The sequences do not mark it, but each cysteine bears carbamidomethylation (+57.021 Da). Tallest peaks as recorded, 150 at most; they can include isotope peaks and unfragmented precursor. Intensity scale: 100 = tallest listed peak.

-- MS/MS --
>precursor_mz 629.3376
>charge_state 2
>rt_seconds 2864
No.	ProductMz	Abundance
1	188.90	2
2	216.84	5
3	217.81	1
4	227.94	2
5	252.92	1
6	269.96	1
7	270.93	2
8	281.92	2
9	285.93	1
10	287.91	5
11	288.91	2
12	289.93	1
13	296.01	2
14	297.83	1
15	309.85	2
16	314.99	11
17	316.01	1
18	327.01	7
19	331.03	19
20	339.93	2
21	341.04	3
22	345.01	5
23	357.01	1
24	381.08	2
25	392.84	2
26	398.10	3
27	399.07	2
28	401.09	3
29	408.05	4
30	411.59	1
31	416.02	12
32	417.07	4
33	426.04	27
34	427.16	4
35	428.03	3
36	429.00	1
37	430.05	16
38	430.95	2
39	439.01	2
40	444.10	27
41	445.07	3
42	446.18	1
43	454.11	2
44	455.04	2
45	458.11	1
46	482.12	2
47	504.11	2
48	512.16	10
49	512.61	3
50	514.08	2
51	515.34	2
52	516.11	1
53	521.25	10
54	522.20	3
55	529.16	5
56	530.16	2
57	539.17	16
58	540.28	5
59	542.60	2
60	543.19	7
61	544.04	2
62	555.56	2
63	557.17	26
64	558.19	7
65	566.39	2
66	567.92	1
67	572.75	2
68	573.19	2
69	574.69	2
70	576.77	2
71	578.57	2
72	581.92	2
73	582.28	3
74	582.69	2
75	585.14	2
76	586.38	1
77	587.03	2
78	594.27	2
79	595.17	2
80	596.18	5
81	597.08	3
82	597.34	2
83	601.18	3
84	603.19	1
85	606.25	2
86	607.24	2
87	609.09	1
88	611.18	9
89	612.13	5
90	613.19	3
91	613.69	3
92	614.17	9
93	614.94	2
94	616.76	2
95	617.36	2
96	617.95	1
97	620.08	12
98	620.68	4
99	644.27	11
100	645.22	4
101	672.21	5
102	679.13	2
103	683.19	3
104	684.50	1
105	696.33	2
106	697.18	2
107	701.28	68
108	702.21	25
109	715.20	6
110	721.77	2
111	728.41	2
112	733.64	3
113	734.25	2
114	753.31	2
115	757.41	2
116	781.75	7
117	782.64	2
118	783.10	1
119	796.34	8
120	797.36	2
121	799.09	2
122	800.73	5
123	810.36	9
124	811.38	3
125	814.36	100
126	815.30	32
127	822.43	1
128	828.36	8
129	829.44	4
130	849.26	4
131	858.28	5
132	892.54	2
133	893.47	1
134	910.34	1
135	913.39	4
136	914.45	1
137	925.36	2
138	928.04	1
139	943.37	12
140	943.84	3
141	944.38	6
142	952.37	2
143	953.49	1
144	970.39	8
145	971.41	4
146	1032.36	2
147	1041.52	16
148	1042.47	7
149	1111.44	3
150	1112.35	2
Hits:
* SEAGVIGTIDPAK - 0.65
* SEAGVIGTLDPAK - 0.30
These differ only by I and L, which have the same mass.
Precursor neutral mass: 1256.661 Da
Annotation for the leading candidate:
- 814.36: y8
- 701.28: y7
- 815.30: y8 13C
- 444.10: b5
- 426.04: b5-H2O
- 557.17: b6
- 702.21: y7 13C
- 539.17: b6-H2O
- 430.05: y4
- 1041.52: y11
- 416.02: a5
- 620.08: precursor-H2O²⁺
- 943.37: b10
- 314.99: y3
- 644.27: y6
- 512.16: y11-H2O²⁺
- 521.25: y11²⁺
- 810.36: b9-H2O
- 614.17: b7
- 828.36: b9
- 970.39: y10
- 796.34: y8-H2O
- 1042.47: y11 13C
- 543.19: y5
- 558.19: b6 13C
- 327.01: b4-H2O
- 715.20: b8
- 529.16: a6
- 596.18: b7-H2O
- 540.28: b6-H2O 13C
- 345.01: b4
- 427.16: b5-H2O 13C
- 913.39: y9
- 971.41: y10 13C
- 645.22: y6 13C
- 829.44: b9 13C
- 811.38: b9-H2O 13C
- 683.19: y7-H2O
- 445.07: b5 13C
- 1111.44: b12
- 544.04: y5 13C
- 430.95: y4 13C
- 925.36: b10-H2O
- 1112.35: b12 13C
- 914.45: y9 13C

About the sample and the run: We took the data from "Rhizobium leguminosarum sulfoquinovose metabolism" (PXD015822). The sample derives from Rhizobium cf. leguminosarum. Conditions of this sample: material: whole cell lysate; treatment: sulfoquinovose. The digestion used trypsin. Recorded with CID fragmentation (instrument: LTQ Orbitrap Elite). The fragment scans are low resolution (about ±0.5 m/z).